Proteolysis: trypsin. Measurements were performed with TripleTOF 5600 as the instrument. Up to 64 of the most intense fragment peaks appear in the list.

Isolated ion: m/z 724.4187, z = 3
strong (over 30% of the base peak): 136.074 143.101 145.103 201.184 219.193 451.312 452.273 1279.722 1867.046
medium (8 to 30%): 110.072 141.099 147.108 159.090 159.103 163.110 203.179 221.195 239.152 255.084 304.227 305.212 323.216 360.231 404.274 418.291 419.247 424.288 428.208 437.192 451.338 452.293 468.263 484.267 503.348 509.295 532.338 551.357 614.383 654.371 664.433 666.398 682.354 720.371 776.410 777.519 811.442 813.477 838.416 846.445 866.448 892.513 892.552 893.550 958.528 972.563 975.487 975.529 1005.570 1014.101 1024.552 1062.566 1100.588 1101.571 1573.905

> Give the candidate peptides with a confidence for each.
[+304.2054]-FVILDVRPEAEFK[+304.2054] - 99%

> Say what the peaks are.
1279.722 is y8, 452.273 is b1, 451.312 is y1, 551.357 is b2, 1024.552 is y6, 305.212 is tag ion, 614.383 is b8-NH3^2, 664.433 is b3, 892.552 is b5, 424.288 is a1, 1573.905 is b11, 777.519 is b4

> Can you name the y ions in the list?
y1, y6 and y8.

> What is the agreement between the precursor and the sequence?
Calculated m/z 724.4277 implies an error of -12.4 ppm.

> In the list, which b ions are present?
b1, b2, b3, b4, b5 and b11.

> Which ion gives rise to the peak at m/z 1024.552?
The peak at m/z 1024.552 comes from y6, that is, the last 6 residues (PEAEFK), charge 1+.